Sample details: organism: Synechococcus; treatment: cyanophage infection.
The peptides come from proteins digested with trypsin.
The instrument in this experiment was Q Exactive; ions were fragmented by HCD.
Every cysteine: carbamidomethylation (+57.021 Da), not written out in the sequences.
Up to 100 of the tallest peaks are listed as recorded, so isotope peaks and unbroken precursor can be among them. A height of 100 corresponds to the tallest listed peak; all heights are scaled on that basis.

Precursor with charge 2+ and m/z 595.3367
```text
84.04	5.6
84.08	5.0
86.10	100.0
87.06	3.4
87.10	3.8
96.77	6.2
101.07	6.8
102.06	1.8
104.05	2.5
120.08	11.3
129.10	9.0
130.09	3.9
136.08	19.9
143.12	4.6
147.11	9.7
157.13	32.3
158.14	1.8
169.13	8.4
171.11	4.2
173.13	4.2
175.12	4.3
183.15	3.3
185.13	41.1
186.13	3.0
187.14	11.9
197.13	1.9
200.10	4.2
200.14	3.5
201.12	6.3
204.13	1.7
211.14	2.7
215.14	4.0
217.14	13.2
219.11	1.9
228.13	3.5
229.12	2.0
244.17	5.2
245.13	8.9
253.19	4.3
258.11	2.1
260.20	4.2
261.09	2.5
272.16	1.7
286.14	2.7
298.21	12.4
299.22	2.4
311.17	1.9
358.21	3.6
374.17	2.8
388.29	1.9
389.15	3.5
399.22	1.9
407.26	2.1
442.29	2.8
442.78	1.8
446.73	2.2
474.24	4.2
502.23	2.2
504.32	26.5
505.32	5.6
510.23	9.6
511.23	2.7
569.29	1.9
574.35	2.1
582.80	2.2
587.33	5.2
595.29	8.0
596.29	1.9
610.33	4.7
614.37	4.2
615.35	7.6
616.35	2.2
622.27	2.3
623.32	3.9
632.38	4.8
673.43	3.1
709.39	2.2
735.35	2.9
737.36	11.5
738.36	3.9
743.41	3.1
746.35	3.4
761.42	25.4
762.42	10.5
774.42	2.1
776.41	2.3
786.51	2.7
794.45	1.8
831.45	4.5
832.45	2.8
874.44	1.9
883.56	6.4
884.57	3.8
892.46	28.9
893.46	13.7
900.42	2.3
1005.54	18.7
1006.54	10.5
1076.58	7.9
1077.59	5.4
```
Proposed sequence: LALMEQPFIK
Estimated probability: 99%
Modifications: none; Formula: C56H92N12O14S; Mass error: +1.0 ppm; Explained intensity: 66%; Bond coverage: 9 of 9; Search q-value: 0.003; Measured neutral mass: 1188.659 Da; Specificity: one end was not made by the enzyme; Order not fixed by the main ion series: none
Annotation: 86.10 [immonium L/I]; 185.13 [b2]; 157.13 [a2]; 892.46 [y7]; 504.32 [y4]; 761.42 [y6]; 1005.54 [y8]; 893.46 [y7 iso1]; 217.14 [internal-LM-CO]; 298.21 [b3]; 120.08 [immonium F]; 1006.54 [y8 iso1]; 762.42 [y6 iso1]; 147.11 [y1]; 129.10 [y1-H2O]; 245.13 [internal-LM]; 1076.58 [y9]; 615.35 [y5-NH3]; 101.07 [immonium Q]; 505.32 [y4 iso1]; 84.04 [immonium E-H2O]; 1077.59 [y9 iso1]; 84.08 [immonium K-NH3]; 632.38 [y5]; 260.20 [y2]; 130.09 [y1-NH3]; 87.10 [immonium L/I iso1]; 358.21 [internal-PFI]; 389.15 [internal-MEQ]; 743.41 [y6-H2O]; 186.13 [b2 iso1]; 374.17 [internal-LME]; 104.05 [immonium M]; 261.09 [internal-ME]; 299.22 [b3 iso1]; 502.23 [internal-LMEQ]; 616.35 [y5-NH3 iso1]; 446.73 [y7 2+]; 258.11 [internal-EQ]; 407.26 [y3]; 158.14 [a2 iso1]; 102.06 [immonium E]